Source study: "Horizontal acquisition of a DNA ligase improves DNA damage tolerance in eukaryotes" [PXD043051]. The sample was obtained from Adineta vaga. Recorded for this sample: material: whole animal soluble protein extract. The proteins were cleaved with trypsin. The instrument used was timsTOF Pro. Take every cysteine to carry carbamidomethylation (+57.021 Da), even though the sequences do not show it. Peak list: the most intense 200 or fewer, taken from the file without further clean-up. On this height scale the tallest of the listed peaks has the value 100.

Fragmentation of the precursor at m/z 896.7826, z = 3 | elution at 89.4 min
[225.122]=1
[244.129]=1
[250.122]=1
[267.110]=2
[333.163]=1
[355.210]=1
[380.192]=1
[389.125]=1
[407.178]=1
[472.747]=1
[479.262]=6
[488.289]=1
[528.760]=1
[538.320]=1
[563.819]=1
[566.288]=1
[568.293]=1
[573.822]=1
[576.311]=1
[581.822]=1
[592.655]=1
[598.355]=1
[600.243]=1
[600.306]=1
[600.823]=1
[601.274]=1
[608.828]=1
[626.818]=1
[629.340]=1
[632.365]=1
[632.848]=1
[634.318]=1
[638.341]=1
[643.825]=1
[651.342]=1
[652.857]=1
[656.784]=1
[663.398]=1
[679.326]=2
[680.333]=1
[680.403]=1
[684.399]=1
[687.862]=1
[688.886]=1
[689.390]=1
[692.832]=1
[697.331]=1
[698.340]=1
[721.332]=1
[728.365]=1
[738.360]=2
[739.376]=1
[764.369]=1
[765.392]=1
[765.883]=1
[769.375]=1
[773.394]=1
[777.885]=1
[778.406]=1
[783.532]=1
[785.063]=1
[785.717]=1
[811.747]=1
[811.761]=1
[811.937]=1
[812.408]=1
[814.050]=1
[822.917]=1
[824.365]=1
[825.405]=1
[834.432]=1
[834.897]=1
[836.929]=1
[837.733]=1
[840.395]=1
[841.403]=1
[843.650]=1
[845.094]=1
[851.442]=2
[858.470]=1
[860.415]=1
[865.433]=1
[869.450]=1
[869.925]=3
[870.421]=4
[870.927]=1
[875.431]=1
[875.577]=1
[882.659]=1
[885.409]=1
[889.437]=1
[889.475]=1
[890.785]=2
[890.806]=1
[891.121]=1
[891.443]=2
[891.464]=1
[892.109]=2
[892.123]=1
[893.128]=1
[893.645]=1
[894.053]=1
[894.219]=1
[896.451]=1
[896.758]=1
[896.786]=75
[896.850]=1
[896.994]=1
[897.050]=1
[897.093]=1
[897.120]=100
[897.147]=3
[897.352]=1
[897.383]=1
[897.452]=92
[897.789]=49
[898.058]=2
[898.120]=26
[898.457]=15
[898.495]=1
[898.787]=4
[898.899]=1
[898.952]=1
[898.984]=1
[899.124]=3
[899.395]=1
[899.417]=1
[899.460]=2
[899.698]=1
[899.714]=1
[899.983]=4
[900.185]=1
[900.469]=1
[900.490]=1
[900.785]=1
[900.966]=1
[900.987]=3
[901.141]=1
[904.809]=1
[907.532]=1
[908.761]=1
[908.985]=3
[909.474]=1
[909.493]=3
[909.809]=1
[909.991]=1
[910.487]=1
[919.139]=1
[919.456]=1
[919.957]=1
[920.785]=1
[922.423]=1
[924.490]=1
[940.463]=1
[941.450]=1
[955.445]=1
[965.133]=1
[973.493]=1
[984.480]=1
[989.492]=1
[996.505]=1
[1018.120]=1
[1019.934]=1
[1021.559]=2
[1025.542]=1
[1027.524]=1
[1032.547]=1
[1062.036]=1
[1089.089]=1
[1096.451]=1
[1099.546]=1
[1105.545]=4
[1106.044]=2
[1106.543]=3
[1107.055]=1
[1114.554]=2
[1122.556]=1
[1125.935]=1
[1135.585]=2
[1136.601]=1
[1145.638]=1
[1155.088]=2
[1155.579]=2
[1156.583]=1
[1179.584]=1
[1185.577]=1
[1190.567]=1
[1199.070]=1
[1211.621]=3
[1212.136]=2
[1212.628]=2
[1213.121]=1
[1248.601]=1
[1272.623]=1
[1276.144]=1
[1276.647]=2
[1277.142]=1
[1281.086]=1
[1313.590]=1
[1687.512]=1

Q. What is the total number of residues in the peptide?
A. It has 23 residues.

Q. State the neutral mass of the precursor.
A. The neutral mass is 2687.326 Da, from (m/z − 1.00728) × 3.

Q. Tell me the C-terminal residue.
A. Lysine (K).

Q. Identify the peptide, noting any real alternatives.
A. HELVSMLEEDELKNAVLCVFANK
Estimated confidence: very strong, 99%

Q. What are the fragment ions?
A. y2-NH3 at 244.129, b2 at 267.110, b3 at 380.192, int CVF at 407.178, b4 at 479.262, b5 at 566.288, y10++ at 568.293, b11++ at 656.784, b6-H2O at 679.326, b6-H2O iso1 at 680.333, y12++ at 688.886, y12++ iso1 at 689.390, b6 at 697.331, y6-NH3 at 721.332, y6 at 738.360, b14-H2O++ at 825.405, y7-NH3 at 834.432, y7 at 851.442, b15++ at 869.925, b15++ iso1 at 870.421, b15++ iso2 at 870.927, y15++ at 875.431, p-H2O+++ at 890.785, p-H2O+++ iso1 at 891.121, p+++ at 896.786, b16++ at 919.456, b16++ iso1 at 919.957, y17++ at 996.505, y9 at 1021.559, y18++ at 1062.036, b19++ at 1105.545, b19++ iso1 at 1106.044, b19++ iso2 at 1106.543, y10 at 1135.585, y20++ at 1155.088, y21++ at 1211.621, y22++ at 1276.144, y22++ iso1 at 1276.647, y22++ iso2 at 1277.142

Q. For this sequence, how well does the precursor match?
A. The theoretical value, m/z 896.7839, yields a relative error of -1.5 ppm.

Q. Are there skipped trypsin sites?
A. missed=1; after K13.